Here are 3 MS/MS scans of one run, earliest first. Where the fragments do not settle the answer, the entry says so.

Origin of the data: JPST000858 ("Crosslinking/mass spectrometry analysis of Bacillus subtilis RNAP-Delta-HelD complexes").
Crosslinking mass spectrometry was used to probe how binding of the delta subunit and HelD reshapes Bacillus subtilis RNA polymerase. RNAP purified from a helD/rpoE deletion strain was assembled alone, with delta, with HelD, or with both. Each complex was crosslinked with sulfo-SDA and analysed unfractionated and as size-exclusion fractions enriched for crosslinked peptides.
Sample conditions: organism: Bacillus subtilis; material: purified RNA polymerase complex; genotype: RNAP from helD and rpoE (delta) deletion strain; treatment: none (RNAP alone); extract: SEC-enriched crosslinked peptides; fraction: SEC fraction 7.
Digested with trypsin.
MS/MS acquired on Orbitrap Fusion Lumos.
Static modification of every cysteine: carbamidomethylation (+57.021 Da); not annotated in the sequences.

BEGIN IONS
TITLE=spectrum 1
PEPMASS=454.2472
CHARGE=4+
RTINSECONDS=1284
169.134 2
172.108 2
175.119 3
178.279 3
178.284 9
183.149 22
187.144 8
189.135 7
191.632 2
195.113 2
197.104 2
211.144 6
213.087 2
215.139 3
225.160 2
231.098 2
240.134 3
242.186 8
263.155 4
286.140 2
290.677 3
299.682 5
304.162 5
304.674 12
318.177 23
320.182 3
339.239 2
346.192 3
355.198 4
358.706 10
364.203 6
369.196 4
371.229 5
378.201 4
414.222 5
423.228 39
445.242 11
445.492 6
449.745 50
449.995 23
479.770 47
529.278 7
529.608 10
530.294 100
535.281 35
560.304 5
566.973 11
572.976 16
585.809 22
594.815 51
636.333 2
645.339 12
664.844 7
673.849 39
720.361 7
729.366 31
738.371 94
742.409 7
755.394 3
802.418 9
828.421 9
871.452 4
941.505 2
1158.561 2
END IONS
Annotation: nothing assigned
Assignment: none found

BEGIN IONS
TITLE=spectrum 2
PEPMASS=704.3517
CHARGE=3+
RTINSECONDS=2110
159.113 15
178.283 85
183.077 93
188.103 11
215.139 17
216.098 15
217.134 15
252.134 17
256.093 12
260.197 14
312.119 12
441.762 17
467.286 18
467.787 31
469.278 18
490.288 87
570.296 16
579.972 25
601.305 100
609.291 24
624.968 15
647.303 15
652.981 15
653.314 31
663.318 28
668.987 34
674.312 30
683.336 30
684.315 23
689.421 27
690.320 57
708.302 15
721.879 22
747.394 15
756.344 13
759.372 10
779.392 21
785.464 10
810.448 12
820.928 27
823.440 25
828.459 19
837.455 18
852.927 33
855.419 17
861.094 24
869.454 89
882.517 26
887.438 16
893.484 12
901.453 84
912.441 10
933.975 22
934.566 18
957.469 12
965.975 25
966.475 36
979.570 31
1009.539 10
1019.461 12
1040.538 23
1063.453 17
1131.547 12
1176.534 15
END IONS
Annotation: nothing assigned
Assignment: unidentified

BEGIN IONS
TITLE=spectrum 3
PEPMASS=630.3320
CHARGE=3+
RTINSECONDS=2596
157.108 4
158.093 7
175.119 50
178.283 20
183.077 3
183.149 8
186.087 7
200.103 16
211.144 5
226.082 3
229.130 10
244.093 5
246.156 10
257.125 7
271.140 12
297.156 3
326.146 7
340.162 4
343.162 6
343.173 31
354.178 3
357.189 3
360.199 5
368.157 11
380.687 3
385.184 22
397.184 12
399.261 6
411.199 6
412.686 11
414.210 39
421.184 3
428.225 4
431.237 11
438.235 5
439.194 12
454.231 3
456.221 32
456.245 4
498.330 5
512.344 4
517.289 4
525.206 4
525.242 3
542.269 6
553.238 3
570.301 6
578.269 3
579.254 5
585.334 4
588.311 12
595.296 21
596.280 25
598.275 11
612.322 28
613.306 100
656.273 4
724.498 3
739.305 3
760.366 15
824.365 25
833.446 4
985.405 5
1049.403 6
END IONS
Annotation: nothing assigned
Assignment: unknown